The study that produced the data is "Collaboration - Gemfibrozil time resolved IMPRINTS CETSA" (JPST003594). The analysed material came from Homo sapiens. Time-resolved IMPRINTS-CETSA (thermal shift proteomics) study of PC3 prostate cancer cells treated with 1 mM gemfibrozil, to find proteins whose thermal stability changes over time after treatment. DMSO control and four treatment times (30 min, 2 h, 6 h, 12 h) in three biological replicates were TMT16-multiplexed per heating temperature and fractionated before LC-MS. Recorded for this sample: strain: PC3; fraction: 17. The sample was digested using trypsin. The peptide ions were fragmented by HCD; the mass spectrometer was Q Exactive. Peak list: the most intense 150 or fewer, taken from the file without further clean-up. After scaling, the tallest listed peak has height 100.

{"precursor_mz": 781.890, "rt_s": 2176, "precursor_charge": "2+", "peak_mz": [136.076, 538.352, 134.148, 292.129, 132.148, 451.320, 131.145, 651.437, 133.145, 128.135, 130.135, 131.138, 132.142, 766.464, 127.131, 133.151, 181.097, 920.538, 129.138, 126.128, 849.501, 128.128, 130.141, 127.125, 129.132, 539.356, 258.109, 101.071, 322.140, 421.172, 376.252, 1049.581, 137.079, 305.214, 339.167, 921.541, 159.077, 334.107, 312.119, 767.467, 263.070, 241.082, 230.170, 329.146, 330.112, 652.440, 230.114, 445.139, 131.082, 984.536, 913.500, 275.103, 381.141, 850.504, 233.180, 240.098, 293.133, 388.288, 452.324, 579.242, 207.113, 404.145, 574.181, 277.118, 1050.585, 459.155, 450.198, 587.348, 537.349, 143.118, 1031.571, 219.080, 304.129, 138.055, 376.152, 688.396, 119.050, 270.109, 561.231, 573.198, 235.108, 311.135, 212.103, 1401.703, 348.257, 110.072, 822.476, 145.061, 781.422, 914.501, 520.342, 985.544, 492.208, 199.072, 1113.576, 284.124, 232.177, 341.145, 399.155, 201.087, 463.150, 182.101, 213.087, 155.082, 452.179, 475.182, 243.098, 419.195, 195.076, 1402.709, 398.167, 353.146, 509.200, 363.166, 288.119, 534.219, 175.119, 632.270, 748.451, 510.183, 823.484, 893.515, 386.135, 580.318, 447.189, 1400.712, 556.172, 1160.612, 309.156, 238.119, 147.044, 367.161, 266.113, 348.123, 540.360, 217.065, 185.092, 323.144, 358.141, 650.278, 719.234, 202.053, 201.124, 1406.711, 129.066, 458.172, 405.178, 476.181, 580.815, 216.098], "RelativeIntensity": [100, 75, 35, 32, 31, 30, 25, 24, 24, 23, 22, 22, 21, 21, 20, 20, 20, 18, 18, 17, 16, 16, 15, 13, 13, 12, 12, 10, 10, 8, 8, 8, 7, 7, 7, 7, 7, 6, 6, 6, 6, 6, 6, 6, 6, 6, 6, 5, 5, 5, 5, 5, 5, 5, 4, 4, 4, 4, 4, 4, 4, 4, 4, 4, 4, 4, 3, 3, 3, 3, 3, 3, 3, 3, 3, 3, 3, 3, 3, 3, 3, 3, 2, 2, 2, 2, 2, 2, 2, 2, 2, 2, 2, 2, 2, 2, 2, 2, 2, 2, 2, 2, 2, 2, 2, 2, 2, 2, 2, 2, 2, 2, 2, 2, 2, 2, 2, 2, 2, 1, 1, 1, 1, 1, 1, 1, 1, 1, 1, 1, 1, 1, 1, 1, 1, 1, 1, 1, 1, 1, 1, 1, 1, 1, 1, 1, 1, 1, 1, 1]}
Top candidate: SAYQEAM(ox)DISK(tmtpro)
Confidence: very high
Calculated monoisotopic mass: 1561.7619 Da; Intensity explained: 81%; Measured neutral mass: 1561.765 Da
Matched peaks:
101.071,Imm-Q
126.128,reporter
127.125,reporter
127.131,reporter
128.128,reporter
128.135,reporter
129.132,reporter
129.138,reporter
130.135,reporter
130.141,reporter
131.138,reporter
131.145,reporter
132.142,reporter
132.148,reporter
133.145,reporter
133.151,reporter
134.148,reporter
136.076,Imm-Y
137.079,Imm-Y isotope
159.077,b2
201.087,internal EA
201.124,internal IS
207.113,internal AY-CO
219.080,internal AM(ox)
230.114,internal QE-CO
235.108,internal AY
240.098,internal QE-H2O
258.109,internal QE
263.070,internal M(ox)D
292.129,internal YQ
293.133,internal YQ isotope
304.129,b3-H2O
305.214,cleaved tag
311.135,internal QEA-H2O
322.140,b3
323.144,b3 isotope
329.146,internal QEA
330.112,internal EAM(ox)-H2O
334.107,internal AM(ox)D
348.123,internal EAM(ox)
363.166,internal AYQ
376.152,internal M(ox)DI
421.172,internal YQE
447.189,internal AM(ox)DI
450.198,b4
451.320,y1
452.324,y1 isotope
463.150,internal EAM(ox)D
476.181,internal QEAM(ox)
492.208,internal AYQE
520.342,y2-H2O
538.352,y2
539.356,y2 isotope
540.360,y2 2nd isotope
561.231,b5-H2O
579.242,b5
632.270,b6-H2O
650.278,b6
651.437,y3
652.440,y3 isotope
748.451,y4-H2O
766.464,y4
767.467,y4 isotope
849.501,y5-CH4SO
850.504,y5-CH4SO isotope
913.500,y5
914.501,y5 isotope
920.538,y6-CH4SO
921.541,y6-CH4SO isotope
984.536,y6
985.544,y6 isotope
1049.581,y7-CH4SO
1050.585,y7-CH4SO isotope
1113.576,y7